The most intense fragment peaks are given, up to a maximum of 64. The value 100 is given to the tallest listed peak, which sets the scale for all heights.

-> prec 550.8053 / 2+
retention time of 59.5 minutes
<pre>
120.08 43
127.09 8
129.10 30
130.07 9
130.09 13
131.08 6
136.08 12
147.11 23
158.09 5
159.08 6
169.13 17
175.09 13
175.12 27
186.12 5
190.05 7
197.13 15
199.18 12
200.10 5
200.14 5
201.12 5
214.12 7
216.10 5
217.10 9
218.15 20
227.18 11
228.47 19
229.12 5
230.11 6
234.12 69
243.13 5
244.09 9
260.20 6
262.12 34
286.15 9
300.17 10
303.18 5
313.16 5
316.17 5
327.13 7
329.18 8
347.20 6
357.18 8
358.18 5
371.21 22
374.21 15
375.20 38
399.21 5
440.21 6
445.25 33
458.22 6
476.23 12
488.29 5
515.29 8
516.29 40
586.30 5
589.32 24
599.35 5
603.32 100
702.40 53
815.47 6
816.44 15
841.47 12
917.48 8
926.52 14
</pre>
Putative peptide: AMT[-18.0106]ILLEEAK - fairly confident, 90%
Modified residues: dehydration on T3
Calculated monoisotopic mass: 1099.5947 Da
Bonds covered: 7 of 9
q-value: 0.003
Source protein: Double-stranded RNA-specific adenosine deaminase (ADAR, P55265)
Protein's organism: Homo sapiens
Measured neutral mass: 1099.596 Da
Residues whose order the peaks leave open: M2-I4
Peaks accounted for:
<pre>
120.08 43 <?>
127.09 8 <?>
129.10 30 <y1-H2O>
130.07 9 <?>
130.09 13 <y1-NH3>
131.08 6 <?>
136.08 12 <?>
147.11 23 <y1>
158.09 5 <?>
159.08 6 <?>
169.13 17 <?>
175.09 13 <a2>
175.12 27 <?>
186.12 5 <?>
190.05 7 <?>
197.13 15 <?>
199.18 12 <?>
200.10 5 <?>
200.14 5 <y2-H2O>
201.12 5 <y2-NH3>
214.12 7 <?>
216.10 5 <?>
217.10 9 <?>
218.15 20 <y2>
227.18 11 <?>
228.47 19 <?>
229.12 5 <?>
230.11 6 <?>
234.12 69 <?>
243.13 5 <?>
244.09 9 <?>
260.20 6 <?>
262.12 34 <?>
286.15 9 <?>
300.17 10 <?>
303.18 5 <?>
313.16 5 <?>
316.17 5 <?>
327.13 7 <?>
329.18 8 <y3-H2O>
347.20 6 <y3>
357.18 8 <?>
358.18 5 <?>
371.21 22 <a4>
374.21 15 <?>
375.20 38 <?>
399.21 5 <b4>
440.21 6 <?>
445.25 33 <?>
458.22 6 <y4-H2O>
476.23 12 <y4>
488.29 5 <?>
515.29 8 <y9^2>
516.29 40 <?>
586.30 5 <?>
589.32 24 <y5>
599.35 5 <?>
603.32 100 <?>
702.40 53 <y6>
815.47 6 <?>
816.44 15 <?>
841.47 12 <?>
917.48 8 <?>
926.52 14 <?>
</pre>

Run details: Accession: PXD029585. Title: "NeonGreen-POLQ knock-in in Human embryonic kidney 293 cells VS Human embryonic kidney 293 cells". The sample was prepared from Homo sapiens. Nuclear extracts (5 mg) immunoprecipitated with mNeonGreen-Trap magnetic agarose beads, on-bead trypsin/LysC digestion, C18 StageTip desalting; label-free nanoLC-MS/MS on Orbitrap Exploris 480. Cleavage enzyme: trypsin. The mass spectrometer used was Orbitrap Exploris 480, with HCD as the fragmentation method.